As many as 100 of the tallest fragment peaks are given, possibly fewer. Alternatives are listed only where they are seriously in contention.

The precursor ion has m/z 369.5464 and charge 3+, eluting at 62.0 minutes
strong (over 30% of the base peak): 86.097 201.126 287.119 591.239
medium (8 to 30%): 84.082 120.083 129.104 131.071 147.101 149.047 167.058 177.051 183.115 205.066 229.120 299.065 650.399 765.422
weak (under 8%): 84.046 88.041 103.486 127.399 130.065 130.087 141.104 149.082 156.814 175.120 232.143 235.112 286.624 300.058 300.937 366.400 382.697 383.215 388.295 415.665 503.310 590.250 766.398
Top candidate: DLIDFDKLK
Reliability: 85%
Alternative assignments: other [15%]
PTMs: none
Theoretical neutral mass: 1105.6019 Da
Error: +13.9 ppm
Bond coverage: 4 of 8
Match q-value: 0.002
Observed mass: 1105.617 Da
Cleavage: one end was not made by the enzyme
Residues the ladder does not order: D1-L2, F5-D6, K7-K9
Interpreted peaks: {"86.10": "immonium L/I", "201.13": "a2", "765.42": "y6", "120.08": "immonium F", "129.10": "y1-H2O", "229.12": "b2", "84.08": "immonium K-NH3", "650.40": "y5", "383.22": "y6++", "388.30": "y3", "88.04": "a1", "130.09": "y1-NH3"}

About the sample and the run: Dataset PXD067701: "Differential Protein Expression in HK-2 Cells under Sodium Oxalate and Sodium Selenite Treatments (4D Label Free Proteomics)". Sample source (organism): Homo sapiens. Human proximal tubular HK-2 cells were exposed to sodium oxalate (with sodium selenite also studied) to investigate oxalate-induced injury and ferroptosis by label-free proteomics. These runs hold untreated HK-2 cells and sodium oxalate-treated cells, three replicates each. Experimental condition: strain: HK-2; material: cells. Protease used: trypsin. MS/MS on Q Exactive, fragmentation by HCD.